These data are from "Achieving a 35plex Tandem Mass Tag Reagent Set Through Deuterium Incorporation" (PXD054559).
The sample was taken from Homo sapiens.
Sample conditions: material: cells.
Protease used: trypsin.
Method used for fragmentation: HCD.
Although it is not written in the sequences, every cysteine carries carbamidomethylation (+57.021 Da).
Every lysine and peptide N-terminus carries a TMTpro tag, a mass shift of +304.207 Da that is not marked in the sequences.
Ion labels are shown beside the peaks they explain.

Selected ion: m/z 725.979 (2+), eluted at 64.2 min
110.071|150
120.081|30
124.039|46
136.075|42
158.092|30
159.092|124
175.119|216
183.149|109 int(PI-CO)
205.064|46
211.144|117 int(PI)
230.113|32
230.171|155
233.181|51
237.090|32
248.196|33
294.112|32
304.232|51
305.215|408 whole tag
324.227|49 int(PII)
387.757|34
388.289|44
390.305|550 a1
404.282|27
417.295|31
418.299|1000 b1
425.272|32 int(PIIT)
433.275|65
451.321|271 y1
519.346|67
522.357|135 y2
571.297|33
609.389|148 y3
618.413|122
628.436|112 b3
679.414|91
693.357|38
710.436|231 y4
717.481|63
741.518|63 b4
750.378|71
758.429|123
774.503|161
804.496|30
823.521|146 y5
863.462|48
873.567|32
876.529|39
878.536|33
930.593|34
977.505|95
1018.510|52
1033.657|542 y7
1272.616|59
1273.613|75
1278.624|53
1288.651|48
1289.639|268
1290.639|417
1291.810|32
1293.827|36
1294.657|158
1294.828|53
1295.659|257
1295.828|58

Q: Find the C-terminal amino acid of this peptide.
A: That is lysine (K).

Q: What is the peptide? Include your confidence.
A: IPIITSAK - 0.99